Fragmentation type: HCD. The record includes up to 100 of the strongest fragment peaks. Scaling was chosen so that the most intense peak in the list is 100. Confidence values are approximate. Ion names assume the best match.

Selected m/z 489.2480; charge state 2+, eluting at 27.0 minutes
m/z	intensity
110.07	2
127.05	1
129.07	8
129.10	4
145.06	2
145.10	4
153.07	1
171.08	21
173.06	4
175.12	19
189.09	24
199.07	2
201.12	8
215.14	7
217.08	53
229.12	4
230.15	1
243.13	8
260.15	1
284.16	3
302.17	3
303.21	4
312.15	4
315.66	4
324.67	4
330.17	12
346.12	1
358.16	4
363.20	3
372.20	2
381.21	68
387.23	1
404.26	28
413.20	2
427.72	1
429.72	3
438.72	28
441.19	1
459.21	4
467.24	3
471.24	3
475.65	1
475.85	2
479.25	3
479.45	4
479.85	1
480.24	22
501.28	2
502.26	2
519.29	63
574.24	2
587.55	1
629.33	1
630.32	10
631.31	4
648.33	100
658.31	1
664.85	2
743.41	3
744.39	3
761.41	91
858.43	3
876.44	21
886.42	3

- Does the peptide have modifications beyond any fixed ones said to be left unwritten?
  Nope.

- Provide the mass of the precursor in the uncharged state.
  M = (m/z − 1.00728) × 2 = 976.481 Da.

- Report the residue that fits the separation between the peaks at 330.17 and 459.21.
  A difference of 129.04 is observed; it matches glutamate (E), residue mass 129.04.

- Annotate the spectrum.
  y1 (175.12), a2 (189.09), b2-18 (199.07), internal DL-28 (201.12), internal LE-28 (215.14), b2 (217.08), internal DL (229.12), internal TK (230.15), internal LE (243.13), y4^2 (260.15), a3 (302.17), y2 (303.21), b3-18 (312.15), y5-18^2 (315.66), y5^2 (324.67), b3 (330.17), internal EDT (346.12), internal DLE (358.16), y6-18^2 (372.20), y6^2 (381.21), y3-17 (387.23), y3 (404.26), y7-18^2 (429.72), y7^2 (438.72), b4 (459.21), prec-18^2 (480.24), y4-18 (501.28), y4-17 (502.26), y4 (519.29), b5 (574.24), y5-18 (630.32), y5 (648.33), y6-18 (743.41), y6-17 (744.39), y6 (761.41), y7-18 (858.43), y7 (876.44)

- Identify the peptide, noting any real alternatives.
  TDLEDTKR (high, 99%)

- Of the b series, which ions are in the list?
  b2, b3, b4 and b5.

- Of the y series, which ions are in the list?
  y1, y2, y3, y4, y5, y6 and y7.

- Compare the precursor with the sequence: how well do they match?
  theoretical_mz=489.2485; error=-1.1 ppm.

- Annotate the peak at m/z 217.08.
  The peak at m/z 217.08 belongs to b2, i.e. the first 2 residues (TD), charge 1+.